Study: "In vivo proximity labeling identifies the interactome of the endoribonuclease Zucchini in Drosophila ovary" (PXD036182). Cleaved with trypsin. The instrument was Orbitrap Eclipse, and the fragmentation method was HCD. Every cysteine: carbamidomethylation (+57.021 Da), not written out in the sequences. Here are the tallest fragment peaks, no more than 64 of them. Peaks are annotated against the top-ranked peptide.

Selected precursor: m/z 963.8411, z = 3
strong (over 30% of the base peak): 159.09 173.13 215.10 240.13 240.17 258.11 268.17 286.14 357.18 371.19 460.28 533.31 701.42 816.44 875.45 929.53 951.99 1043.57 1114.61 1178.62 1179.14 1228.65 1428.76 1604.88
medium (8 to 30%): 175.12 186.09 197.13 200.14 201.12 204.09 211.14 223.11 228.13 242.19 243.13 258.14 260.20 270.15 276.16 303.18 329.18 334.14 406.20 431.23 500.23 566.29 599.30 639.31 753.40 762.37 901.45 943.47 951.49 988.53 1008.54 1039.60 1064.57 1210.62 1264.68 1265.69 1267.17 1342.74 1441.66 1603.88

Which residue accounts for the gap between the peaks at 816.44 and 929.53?
The observed gap, 113.09, agrees with the residue mass of leucine or isoleucine (L/I), 113.08.

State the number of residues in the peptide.
The peptide has 26 residues.

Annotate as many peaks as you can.
b_2 at 215.10, internal-DAA at 258.11, a_3 at 258.14, y_2 at 276.16, b_3 at 286.14, a_4 at 329.18, b_4 at 357.18, internal-DAAL at 371.19, internal-LEY at 406.20, y_4 at 460.28, b_6 at 599.30, y_6 at 701.42, b_7 at 762.37, y_7 at 816.44, b_8 at 875.45, y_8 at 929.53, y_17^2 at 951.49, y_17^2 isotope at 951.99, b_9 at 988.53, y_9 at 1043.57, y_19^2 at 1064.57, y_10 at 1114.61, y_21^2 at 1210.62, y_11 at 1228.65, y_22^2 at 1267.17, y_13 at 1428.76

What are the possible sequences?
VDAALEYLLKCGQSLNANIDLQALEK, very strong, 99%

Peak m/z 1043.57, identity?
mz=1043.57; ion=y_9; description=the last 9 residues (NIDLQALEK), charge 1+

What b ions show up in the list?
b2, b3, b4, b6, b7, b8 and b9.

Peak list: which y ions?
y2, y4, y6, y7, y8, y9, y10, y11, y13, y17, y19, y21 and y22.

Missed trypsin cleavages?
Cleavage did not occur after K10; the total is 1.